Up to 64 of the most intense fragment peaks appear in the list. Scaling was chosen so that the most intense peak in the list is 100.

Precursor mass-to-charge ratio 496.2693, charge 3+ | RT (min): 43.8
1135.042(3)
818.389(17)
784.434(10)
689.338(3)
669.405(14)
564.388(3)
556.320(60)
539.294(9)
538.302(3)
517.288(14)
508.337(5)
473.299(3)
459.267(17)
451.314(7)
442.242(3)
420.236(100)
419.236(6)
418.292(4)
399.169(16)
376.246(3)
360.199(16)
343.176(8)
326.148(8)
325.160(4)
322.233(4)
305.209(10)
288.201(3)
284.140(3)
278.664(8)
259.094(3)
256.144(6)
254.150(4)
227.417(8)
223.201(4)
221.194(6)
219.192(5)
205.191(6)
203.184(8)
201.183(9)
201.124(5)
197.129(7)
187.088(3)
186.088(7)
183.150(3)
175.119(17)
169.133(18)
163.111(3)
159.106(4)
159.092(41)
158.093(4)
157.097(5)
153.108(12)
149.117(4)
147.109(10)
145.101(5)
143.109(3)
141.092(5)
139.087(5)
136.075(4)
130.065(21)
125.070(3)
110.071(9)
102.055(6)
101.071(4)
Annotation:
- 175.119: y(1)
- 360.199: y(3)
- 459.267: y(4)
- 556.320: y(5)
- 278.664: y(5)^2+
- 669.405: y(6)
- 784.434: y(7)
- 420.236: b(1)
- 517.288: b(2)
- 818.389: b(4)
- 158.093: y(1)-17
- 343.176: y(3)-17
- 442.242: y(4)-17
- 539.294: y(5)-17
- 157.097: VG internal
- 169.133: PV-28 internal
- 186.088: GQ internal
- 197.129: PV internal
- 254.150: PVG internal
- 256.144: PW-28 internal
- 284.140: PW internal
- 399.169: PWD internal
- 101.071: immonium Q
- 159.092: immonium W
Plausible peptides: {"(itraq8)-DPWDLPVGQR": "very strong, 99%"}
Chemical formula: C60[13C]7H103N18[15N]O19; Error: -1.5 ppm; Matched intensity: 65%; Bonds covered: 8 of 9; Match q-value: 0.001; Precursor neutral mass: 1485.786 Da; Residues the ladder does not order: G8-Q9

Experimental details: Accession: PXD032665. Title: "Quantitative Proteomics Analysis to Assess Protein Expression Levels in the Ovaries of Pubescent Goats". Sampled organism(s): Capra hircus. The sample: strain: Anhui white goat; material: ovary; itraq mix: prepubertal and pubertal ovaries. Cleavage enzyme: trypsin. Which instrument? Q Exactive HF.